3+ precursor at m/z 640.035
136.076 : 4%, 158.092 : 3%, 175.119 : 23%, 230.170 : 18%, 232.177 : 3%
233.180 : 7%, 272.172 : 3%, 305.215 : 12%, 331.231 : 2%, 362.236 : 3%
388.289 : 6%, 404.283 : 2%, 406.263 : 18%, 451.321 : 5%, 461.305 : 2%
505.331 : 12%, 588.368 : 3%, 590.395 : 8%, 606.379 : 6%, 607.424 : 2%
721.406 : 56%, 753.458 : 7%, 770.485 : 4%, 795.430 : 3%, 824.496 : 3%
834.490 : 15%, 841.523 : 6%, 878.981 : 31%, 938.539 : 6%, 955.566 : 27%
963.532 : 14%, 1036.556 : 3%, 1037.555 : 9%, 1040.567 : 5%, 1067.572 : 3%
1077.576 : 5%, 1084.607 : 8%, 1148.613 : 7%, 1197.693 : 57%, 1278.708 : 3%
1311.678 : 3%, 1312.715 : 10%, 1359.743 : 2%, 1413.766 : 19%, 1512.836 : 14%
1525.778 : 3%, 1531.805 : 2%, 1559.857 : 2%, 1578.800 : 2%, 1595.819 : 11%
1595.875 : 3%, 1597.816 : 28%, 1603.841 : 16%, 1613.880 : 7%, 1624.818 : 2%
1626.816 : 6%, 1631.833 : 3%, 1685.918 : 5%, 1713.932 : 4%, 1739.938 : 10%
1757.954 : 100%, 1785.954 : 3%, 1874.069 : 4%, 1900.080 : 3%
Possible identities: {"[TMTpro]-TVTDLENAYK[TMTpro]R": 0.99}
PTMs: a TMTpro tag on the N-terminus and a TMTpro tag on K10
Formula: C72[13C]14H142N18[15N]4O26
Explained intensity: 52%
Backbone bonds with an ion: 10 of 10
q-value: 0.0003
From protein: Beta-hexosaminidase subunit beta (Hexb, P20060)
Protein's organism: Mus musculus
Precursor neutral mass: 1917.083 Da
Peak assignments: 136.076 imm Y, 158.092 y1-NH3, 175.119 y1, 305.215 whole tag, 406.263 b1, 505.331 b2, 588.368 b3-H2O, 590.395 y2-NH3, 606.379 b3, 607.424 y2, 721.406 b4, 753.458 y3-NH3, 770.485 y3, 824.496 y4-NH3, 834.490 b5, 841.523 y4, 938.539 y5-NH3, 955.566 y5, 963.532 b6, 1067.572 y6-NH3, 1077.576 b7, 1084.607 y6, 1148.613 b8, 1197.693 y7, 1311.678 b9, 1312.715 y8, 1413.766 y9, 1512.836 y10

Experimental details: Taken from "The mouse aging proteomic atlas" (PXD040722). Biological source: Mus musculus. Experimental condition: strain: C57BL/6J; genotype: wild type; mixed in run: ages 6, 15, 24 and 30 months. Proteins were digested with trypsin. What were the spectra measured on? Orbitrap Fusion Lumos.